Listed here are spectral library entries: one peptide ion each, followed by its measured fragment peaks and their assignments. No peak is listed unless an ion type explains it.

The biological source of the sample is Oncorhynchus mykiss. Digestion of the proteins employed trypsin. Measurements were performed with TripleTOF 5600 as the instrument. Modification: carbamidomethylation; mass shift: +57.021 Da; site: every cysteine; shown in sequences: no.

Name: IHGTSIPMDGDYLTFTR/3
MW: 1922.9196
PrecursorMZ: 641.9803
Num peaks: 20
251.150 11 b2
344.128 26 int PMD
423.234 13 y3
478.237 24 b5-H2O
496.259 14 b5
524.276 72 y4
581.338 20 a6
591.325 28 b6-H2O
609.339 100 b6
620.328 7 y5-NH3
637.372 55 y5
649.289 9 y11-H2O²⁺
658.315 17 y11²⁺
800.432 29 y6
837.429 10 b8
915.458 13 y7
972.469 34 y8
1087.503 60 y9
1124.500 20 b11
1218.535 24 y10
Estimated probability: 99%

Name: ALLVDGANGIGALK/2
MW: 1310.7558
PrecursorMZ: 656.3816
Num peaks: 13
298.217 38 b3
328.187 7 y7-NH3²⁺
388.256 29 y4
397.278 11 b4
494.293 22 b5-H2O
558.351 9 y6
647.370 7 p-H2O²⁺
672.407 13 y7
800.461 39 y9
898.465 12 y10-NH3
915.494 100 y10
1014.560 75 y11
1127.639 8 y12
Estimated probability: 99%

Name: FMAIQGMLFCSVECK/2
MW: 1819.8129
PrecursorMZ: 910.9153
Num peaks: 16
251.122 65 a2
279.117 100 b2
307.145 43 y2
350.149 59 b3
418.176 42 y3-H2O
436.183 12 y3
463.233 17 b4
605.261 12 y5-NH3
782.313 40 y6
929.385 45 y7
1042.478 45 y8
1173.531 21 y9
1230.523 68 y10
1341.578 63 y11-NH3
1358.586 45 y11
1471.679 16 y12
Estimated probability: 99%